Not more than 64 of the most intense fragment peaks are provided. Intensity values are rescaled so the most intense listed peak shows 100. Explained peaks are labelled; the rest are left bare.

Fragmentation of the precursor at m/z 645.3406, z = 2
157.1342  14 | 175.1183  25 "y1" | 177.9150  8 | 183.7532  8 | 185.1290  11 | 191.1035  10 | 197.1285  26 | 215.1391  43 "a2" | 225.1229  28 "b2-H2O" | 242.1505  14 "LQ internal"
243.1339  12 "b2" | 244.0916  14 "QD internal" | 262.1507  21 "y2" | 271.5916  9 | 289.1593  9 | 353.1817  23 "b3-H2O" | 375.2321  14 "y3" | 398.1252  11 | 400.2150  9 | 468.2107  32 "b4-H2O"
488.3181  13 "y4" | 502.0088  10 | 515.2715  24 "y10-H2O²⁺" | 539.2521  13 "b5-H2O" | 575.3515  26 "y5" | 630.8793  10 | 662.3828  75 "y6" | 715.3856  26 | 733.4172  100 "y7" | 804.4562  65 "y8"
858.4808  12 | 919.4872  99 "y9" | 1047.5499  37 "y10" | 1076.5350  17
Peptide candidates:
  ELQDAASSLISR	99%
Modifications: none | Monoisotopic mass: 1288.6623 Da | Mass error: +3.4 ppm | Bonds covered: 10 of 11 | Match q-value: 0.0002 | Neutral mass: 1288.667 Da | Order not shown by the fragments: E1-L2

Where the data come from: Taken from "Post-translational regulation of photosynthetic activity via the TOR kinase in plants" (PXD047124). This sample is of Nicotiana benthamiana origin. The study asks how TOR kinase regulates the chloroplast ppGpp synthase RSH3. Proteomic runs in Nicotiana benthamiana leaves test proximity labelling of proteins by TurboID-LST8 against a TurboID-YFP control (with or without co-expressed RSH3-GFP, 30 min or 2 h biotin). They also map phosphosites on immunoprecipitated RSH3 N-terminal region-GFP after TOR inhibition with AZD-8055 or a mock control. The sample: material: leaf; treatment: biotin labelling; extract: streptavidin enrichment of biotinylated proteins. Enzymatic digestion was performed using trypsin. Spectra were acquired by HCD fragmentation; the instrument was Q Exactive.